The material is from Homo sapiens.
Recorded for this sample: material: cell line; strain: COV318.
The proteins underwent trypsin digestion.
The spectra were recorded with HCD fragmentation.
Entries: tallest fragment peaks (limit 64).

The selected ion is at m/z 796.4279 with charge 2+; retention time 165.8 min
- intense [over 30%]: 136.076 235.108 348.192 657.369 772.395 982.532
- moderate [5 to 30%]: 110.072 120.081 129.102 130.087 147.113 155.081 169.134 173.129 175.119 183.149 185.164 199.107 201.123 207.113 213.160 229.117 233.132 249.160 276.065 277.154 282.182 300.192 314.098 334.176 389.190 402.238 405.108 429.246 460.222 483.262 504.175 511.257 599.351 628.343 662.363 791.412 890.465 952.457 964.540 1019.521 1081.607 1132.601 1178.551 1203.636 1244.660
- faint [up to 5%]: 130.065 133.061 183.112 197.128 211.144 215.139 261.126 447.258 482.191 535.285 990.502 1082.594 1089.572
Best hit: AYLYVPLN(deam)GSQPIR (0.99)
Theoretical neutral mass: 1590.8406 Da
Taxon: Homo sapiens
Neutral mass: 1590.841 Da
Residues the ladder does not order: A1-Y2, P6-L7, G9-I13
Ions assigned: 136.076 [imm Y]; 169.134 [internal-VP-CO]; 175.119 [y1]; 183.149 [internal-PL-CO]; 197.128 [internal-VP]; 201.123 [internal-LN(deam)-CO]; 207.113 [a2]; 211.144 [internal-PL]; 229.117 [internal-LN(deam)]; 235.108 [b2]; 249.160 [internal-YL-CO]; 277.154 [internal-YL]; 348.192 [b3]; 483.262 [y9-NH3 2+]; 511.257 [b4]; 657.369 [y6]; 772.395 [y7]; 982.532 [y9]; 1081.607 [y10]; 1244.660 [y11]
Probable second peptide in the scan: M(ox)IQALELDPNLYR/2 at m/z 796.41, with 261.126 [b2]; 460.222 [b4]; 662.363 [y5]; 1019.521 [y8]; 1132.601 [y9]; 1203.636 [y10]